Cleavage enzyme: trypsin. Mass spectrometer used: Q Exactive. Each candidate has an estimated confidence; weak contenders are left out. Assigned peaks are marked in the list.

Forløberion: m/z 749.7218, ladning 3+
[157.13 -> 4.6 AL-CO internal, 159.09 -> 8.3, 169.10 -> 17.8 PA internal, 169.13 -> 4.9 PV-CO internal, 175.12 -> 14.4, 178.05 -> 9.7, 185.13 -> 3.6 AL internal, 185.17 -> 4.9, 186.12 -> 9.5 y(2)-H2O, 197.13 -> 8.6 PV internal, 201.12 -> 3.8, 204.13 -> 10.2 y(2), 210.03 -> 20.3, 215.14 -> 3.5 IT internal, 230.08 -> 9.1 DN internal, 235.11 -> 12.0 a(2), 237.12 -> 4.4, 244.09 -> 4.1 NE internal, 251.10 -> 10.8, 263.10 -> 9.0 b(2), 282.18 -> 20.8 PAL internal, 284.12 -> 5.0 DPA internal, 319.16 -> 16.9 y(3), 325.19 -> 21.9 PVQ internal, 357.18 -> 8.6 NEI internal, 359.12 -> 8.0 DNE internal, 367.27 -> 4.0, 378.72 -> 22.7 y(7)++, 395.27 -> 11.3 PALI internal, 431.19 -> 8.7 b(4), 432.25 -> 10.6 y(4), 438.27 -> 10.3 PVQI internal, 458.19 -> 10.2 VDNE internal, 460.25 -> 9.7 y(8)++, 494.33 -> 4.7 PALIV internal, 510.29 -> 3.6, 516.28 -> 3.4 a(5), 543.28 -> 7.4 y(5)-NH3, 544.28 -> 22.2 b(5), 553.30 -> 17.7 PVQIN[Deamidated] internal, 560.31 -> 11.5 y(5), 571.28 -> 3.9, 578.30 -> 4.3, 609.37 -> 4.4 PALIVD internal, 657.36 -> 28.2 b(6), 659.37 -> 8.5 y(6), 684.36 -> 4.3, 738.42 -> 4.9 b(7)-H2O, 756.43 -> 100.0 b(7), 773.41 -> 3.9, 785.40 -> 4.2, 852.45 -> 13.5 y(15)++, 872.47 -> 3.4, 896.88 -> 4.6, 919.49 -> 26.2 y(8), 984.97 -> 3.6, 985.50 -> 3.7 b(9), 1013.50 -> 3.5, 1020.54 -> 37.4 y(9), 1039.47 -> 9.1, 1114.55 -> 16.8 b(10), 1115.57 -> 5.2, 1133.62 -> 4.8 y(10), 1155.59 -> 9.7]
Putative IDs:
1. FDPALIVDNEITYPVQIN[Deamidated]GK (99%)
Molecular formula: C103H159N23O33; Theoretical neutral mass: 2246.1471 Da; Backbone bonds with an ion: 15 of 19; Precursor neutral mass: 2246.144 Da; Order not fixed by the main ion series: F1-D2, P3-A4, D8-N9, G19-K20